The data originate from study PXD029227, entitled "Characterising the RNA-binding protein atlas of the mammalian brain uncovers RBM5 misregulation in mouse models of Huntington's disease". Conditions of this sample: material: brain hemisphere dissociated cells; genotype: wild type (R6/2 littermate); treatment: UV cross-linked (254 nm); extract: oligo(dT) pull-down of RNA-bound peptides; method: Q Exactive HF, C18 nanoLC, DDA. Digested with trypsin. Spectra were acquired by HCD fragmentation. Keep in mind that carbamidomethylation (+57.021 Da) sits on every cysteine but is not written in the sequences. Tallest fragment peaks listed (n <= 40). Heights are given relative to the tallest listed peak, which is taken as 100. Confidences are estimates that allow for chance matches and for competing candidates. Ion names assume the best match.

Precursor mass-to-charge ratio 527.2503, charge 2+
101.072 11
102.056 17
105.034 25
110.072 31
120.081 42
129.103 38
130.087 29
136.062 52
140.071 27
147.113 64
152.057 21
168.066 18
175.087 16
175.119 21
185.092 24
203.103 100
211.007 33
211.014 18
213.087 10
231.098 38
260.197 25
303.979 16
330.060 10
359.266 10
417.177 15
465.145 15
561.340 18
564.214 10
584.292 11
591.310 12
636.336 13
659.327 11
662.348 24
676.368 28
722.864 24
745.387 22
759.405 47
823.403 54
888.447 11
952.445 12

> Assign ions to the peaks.
102.056 -> immonium E, 129.103 -> y1-H2O, 130.087 -> y1-NH3, 147.113 -> y1, 203.103 -> a2, 213.087 -> b2-H2O, 231.098 -> b2, 260.197 -> y2, 359.266 -> y3, 417.177 -> internal-DW[Oxidation]V, 465.145 -> internal-M[Oxidation]DW[Oxidation], 561.340 -> y4, 564.214 -> internal-M[Oxidation]DW[Oxidation]V, 676.368 -> y5, 759.405 -> y6-CH4SO, 823.403 -> y6, 888.447 -> y7-CH4SO, 952.445 -> y7

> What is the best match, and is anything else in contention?
TEM[Oxidation]DW[Oxidation]VLK (prob. 90%)

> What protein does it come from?
Heterogeneous nuclear ribonucleoprotein F (Hnrnpf, Q9Z2X1), residues 91 to 98.

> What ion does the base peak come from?
Assignment for m/z 203.103: a2, i.e. the first 2 residues (TE), charge 1+, minus CO.